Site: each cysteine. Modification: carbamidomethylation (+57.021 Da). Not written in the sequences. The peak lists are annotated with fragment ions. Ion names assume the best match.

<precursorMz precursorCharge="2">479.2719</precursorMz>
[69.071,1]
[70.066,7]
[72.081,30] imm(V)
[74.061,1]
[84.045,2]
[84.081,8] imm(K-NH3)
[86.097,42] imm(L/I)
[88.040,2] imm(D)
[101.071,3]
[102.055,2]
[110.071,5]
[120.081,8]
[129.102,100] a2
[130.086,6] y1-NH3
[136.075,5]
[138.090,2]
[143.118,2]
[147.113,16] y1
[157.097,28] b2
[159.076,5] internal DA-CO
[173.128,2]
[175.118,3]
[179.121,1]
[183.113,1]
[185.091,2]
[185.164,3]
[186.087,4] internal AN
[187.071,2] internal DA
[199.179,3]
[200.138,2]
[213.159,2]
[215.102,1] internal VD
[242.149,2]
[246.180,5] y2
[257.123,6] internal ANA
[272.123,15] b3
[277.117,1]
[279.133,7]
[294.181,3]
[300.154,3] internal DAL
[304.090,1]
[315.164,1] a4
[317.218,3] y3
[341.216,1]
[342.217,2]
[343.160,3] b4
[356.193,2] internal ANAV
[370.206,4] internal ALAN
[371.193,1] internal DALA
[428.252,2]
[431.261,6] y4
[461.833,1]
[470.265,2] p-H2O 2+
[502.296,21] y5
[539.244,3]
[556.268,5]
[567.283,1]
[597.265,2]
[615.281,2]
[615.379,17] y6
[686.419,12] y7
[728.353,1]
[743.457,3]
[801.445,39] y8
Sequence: GVDALANAVK
P(correct): 99%
PTMs: none; Chemical formula: C41H72N12O14; Monoisotopic mass: 956.5291 Da; Mass error: +0.2 ppm; Share of listed intensity explained: 80%; Source protein: Chaperonin GroEL (groEL, A5FIV1); Position in protein: 18-27; Protein's organism: Flavobacterium johnsoniae; Stretches of unproven order: G1-V2

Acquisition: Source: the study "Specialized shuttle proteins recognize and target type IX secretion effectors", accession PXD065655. Origin (species): Flavobacterium johnsoniae. enzyme=trypsin. Source instrument: Q Exactive Plus. Where isotope peaks gave a fragment's charge, it was converted to its singly charged m/z.